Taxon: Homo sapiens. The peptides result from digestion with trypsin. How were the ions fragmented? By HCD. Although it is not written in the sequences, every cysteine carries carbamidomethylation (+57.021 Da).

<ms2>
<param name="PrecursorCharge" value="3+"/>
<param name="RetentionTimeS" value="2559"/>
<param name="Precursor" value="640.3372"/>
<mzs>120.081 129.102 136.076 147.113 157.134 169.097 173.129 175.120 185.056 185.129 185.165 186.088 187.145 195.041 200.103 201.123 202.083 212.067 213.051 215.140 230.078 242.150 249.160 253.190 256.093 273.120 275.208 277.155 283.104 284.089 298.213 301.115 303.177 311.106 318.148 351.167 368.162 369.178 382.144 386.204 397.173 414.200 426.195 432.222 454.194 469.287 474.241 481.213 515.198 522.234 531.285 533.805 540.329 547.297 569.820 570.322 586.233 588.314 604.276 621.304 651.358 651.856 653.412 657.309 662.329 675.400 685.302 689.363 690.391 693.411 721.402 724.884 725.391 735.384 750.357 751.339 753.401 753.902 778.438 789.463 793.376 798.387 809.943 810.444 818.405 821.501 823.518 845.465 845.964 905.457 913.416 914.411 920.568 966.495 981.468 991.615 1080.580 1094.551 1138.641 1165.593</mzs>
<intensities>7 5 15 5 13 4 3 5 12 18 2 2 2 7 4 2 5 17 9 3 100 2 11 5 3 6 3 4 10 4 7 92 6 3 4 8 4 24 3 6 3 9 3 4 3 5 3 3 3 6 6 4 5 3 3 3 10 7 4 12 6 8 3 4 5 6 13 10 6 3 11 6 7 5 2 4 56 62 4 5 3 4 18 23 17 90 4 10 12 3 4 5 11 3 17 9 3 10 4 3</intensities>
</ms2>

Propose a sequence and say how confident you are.
DNAIGFYM(+15.99)AVPALAGHKK - 99%

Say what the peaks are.
imm F at 120.08 | y1-H2O at 129.10 | imm Y at 136.08 | y1 at 147.11 | internal AI-CO at 157.13 | internal PA at 169.10 | internal AI at 185.13 | internal NA at 186.09 | a2 at 202.08 | b2-H2O at 212.07 | b2-NH3 at 213.05 | b2 at 230.08 | internal AIG at 242.15 | a3 at 273.12 | y2 at 275.21 | b3-H2O at 283.10 | b3-NH3 at 284.09 | b3 at 301.12 | internal YM(+15.99) at 311.11 | internal M(+15.99)AV at 318.15 | internal GFY at 368.16 | internal YM(+15.99)A at 382.14 | a4 at 386.20 | b4-NH3 at 397.17 | b4 at 414.20 | b5-NH3 at 454.19 | y4 at 469.29 | internal YM(+15.99)AV at 481.21 | internal GFYM(+15.99) at 515.20 | y5 at 540.33 | internal PALAGH at 547.30 | y11^2 at 569.82 | y11^2 M+1 at 570.32 | y12^2 at 651.36 | y12^2 M+1 at 651.86 | y6 at 653.41 | y14-CH4SO^2 at 721.40 | y13^2 at 724.88 | y13^2 M+1 at 725.39 | y14^2 at 753.40 | y14^2 M+1 at 753.90 | y15^2 at 809.94 | y15^2 M+1 at 810.44 | y8 at 821.50 | y16^2 at 845.47 | y16^2 M+1 at 845.96 | y9 at 920.57 | y10 at 991.62 | y11 at 1138.64

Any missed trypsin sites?
1 left uncut: after K17.

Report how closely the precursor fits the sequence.
From the calculated m/z, 640.3330, an error of +6.6 ppm follows.

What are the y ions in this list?
y1, y2, y4, y5, y6, y8, y9, y10, y11, y12, y13, y14, y15 and y16.

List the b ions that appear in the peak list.
b2, b3 and b4.